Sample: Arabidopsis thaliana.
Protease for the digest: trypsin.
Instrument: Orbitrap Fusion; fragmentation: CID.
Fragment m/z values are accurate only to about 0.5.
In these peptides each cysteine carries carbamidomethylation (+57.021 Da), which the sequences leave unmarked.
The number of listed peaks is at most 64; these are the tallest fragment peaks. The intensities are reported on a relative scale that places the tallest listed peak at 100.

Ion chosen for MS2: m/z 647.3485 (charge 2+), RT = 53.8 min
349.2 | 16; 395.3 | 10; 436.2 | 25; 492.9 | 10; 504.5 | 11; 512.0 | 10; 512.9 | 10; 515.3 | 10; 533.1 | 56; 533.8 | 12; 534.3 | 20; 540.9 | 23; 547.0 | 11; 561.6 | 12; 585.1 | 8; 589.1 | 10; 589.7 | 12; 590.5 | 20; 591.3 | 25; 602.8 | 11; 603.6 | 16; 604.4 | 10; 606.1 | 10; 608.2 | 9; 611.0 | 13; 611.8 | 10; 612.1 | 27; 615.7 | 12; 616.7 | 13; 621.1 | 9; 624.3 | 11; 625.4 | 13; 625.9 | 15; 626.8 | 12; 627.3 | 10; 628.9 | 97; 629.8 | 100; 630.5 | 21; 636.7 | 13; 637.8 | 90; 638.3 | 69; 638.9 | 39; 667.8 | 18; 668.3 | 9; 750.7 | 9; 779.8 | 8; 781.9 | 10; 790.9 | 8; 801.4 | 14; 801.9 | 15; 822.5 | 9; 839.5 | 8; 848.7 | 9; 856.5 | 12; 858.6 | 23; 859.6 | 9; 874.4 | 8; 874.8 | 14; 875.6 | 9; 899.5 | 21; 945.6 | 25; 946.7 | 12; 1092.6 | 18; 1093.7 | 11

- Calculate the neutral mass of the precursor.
  M = (m/z − 1.00728) × 2 = 1292.682 Da.

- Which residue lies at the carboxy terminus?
  K, lysine.

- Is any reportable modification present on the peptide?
  No, nothing to report.

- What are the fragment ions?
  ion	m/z
y3 +TFK	395.3
y5 +PV	591.3
y7 +PI	801.4
y8 +G	858.6
y9 +S	945.6
y10 +F	1092.6
y10^2	547.0
b3 +NSF	349.2
b4 +S	436.2
b9	899.5
y11^2 or b6	590.5
p-H2O^2	638.3
y8 M+1	859.6
y9 M+1	946.7
y10 M+1	1093.7

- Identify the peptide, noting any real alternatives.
  NSFSGPIPVTFK (very strong, 99%)

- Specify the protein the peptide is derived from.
  Leucine-rich repeat-containing N-terminal plant-type domain-containing protein (C24_LOCUS22965, A0A5S9Y7G5), residues 190 to 201 (not unique: other genes encoding it, 2).

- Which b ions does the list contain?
  b3, b4 and b9.

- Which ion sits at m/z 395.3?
  m/z 395.3 is identified as y3, representing the last 3 residues (TFK), charge 1+.

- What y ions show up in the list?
  y3, y5, y7, y8, y9 and y10.